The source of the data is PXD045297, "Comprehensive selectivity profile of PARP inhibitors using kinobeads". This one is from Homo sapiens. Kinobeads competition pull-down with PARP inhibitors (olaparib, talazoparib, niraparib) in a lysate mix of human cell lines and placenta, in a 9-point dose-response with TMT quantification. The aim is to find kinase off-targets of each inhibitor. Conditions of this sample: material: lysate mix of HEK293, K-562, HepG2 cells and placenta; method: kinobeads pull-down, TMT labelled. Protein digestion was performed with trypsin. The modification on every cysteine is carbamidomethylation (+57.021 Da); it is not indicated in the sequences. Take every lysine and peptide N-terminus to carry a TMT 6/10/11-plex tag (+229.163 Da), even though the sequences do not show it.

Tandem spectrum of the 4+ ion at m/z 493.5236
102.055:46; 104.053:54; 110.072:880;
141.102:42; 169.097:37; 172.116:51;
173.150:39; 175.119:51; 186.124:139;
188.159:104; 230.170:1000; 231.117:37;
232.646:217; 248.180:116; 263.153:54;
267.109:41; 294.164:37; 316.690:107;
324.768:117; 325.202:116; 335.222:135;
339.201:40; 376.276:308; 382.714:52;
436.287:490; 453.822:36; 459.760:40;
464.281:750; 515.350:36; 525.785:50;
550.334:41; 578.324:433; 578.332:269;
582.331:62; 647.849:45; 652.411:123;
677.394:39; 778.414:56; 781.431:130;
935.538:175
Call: PHNVMIDHEHRK (confidence 0.99)
Chemical formula: C80[13C]8H141N25[15N]2O22S
Theoretical neutral mass: 1970.0674 Da
Error: -1.1 ppm
Intensity explained: 76%
Backbone bonds with an ion: 8 of 11
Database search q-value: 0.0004
Measured neutral mass: 1970.065 Da
Stretches of unproven order: P1-H2, H8-E9, H10-R11
Assignments: 102.06 immonium E; 104.05 immonium M; 110.07 immonium H; 230.17 tag ion; 231.12 internal VM; 232.65 b2^2+; 267.11 internal HE; 335.22 y3^2+; 339.20 b4^2+; 376.28 y1; 436.29 a2; 459.76 y5-NH3^2+; 464.28 b2; 515.35 y2-NH3; 525.79 y6^2+; 550.33 a3; 578.32 b3; 582.33 y7^2+; 647.85 y8^2+; 652.41 y3-NH3; 677.39 b4; 935.54 y5